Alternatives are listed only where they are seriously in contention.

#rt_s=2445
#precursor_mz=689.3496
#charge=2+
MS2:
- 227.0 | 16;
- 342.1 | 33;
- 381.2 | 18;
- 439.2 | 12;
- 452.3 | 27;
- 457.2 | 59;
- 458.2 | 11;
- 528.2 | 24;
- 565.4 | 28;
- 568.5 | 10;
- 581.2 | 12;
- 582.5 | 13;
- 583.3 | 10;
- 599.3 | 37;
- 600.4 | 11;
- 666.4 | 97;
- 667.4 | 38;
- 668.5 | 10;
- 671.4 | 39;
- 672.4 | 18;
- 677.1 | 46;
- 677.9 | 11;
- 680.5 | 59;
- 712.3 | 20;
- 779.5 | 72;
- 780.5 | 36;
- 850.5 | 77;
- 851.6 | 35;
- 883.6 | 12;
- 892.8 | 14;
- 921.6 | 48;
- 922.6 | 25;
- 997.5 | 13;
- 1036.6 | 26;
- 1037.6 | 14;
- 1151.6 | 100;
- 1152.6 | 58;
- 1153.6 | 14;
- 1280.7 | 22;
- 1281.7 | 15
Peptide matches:
1. PEDDAAITLAFSK	high
Modifications: none | Monoisotopic mass: 1376.6824 Da | Mass error: +1.7 ppm | Explained intensity: 84% | Organism: Homo sapiens | Neutral mass: 1376.685 Da
Interpreted peaks: [(381.2, "y3"), (452.3, "y4"), (565.4, "y5"), (666.4, "y6"), (779.5, "y7"), (850.5, "y8"), (921.6, "y9"), (1036.6, "y10"), (1151.6, "y11"), (1280.7, "y12"), (227.0, "b2"), (342.1, "b3"), (457.2, "b4"), (528.2, "b5"), (599.3, "b6"), (712.3, "b7"), (997.5, "b10"), (439.2, "b4-H2O"), (581.2, "b6-H2O"), (680.5, "prec-H2O++"), (458.2, "b4 iso1"), (600.4, "b6 iso1"), (667.4, "y6 iso1"), (780.5, "y7 iso1"), (851.6, "y8 iso1"), (922.6, "y9 iso1"), (1037.6, "y10 iso1"), (1152.6, "y11 iso1"), (1281.7, "y12 iso1")]

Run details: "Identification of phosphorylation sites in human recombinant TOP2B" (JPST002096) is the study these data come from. The biological material was derived from Homo sapiens. Recorded for this sample: strain: HEK293 (protein source); material: recombinant deubiquitinated TOP2B protein, gel band; treatment: none (ERK storage buffer); method: nano C18 LC-MS/MS, LTQ-Orbitrap Velos Pro, CID top-10. The peptides result from digestion with trypsin. Acquired with CID fragmentation. The fragment scans are low resolution (about ±0.5 m/z).